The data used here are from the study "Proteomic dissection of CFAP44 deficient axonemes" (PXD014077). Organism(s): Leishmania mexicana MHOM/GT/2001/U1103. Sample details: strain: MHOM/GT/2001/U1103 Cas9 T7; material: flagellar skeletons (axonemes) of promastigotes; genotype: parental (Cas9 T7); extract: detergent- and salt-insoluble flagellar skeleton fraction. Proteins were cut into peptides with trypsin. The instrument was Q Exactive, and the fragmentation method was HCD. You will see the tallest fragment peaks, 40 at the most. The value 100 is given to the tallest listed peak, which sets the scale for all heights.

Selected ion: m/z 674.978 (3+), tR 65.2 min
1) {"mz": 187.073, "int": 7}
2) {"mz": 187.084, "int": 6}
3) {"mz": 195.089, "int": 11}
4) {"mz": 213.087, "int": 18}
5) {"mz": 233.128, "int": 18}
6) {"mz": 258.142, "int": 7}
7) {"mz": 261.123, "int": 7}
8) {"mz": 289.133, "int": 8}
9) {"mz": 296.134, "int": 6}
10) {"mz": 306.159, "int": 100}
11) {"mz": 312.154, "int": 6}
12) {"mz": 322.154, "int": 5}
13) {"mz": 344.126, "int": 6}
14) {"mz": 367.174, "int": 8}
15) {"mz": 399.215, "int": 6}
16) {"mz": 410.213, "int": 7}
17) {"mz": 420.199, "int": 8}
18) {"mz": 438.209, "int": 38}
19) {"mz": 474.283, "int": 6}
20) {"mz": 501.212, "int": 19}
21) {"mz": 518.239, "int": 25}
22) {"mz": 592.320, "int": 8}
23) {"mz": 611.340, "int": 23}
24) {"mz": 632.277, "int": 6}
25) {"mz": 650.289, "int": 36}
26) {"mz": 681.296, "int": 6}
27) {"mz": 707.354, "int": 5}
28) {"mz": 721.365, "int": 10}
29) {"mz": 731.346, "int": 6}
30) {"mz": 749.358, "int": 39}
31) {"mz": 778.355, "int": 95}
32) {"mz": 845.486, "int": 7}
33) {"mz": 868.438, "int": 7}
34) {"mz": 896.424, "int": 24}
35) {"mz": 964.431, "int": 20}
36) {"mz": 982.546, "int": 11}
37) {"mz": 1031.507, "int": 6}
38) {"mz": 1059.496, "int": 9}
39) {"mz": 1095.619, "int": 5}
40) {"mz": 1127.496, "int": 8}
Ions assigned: y2+ = 306.16 | y4+ = 518.24 | y5+ = 681.30 | y6+ = 778.36 | y7+ = 964.43 | y8+ = 1127.50 | b2+ = 195.09 | b3+ = 296.13 | b4+ = 367.17 | b5+ = 438.21 | b7+ = 650.29 | b8+ = 749.36 | b9+ = 896.42 | b10+ = 1059.50 | y2-NH3+ = 289.13 | y4-NH3+ = 501.21 | b5-H2O+ = 420.20 | b7-H2O+ = 632.28 | b8-H2O+ = 731.35 | a5+ = 410.21 | a8+ = 721.37 | int. PD = 213.09 | int. PY-CO = 233.13 | int. PY = 261.12 | int. PDV = 312.15 | int. PDM = 344.13
Assignment: HGTAAPDVFYWPYPDMR
Match probability: 0.99
PTMs: none
Chemical formula: C95H127N23O25S
Species: Leishmania mexicana
Residues whose order the peaks leave open: H1-G2, P6-D7, P14-D15, M16-R17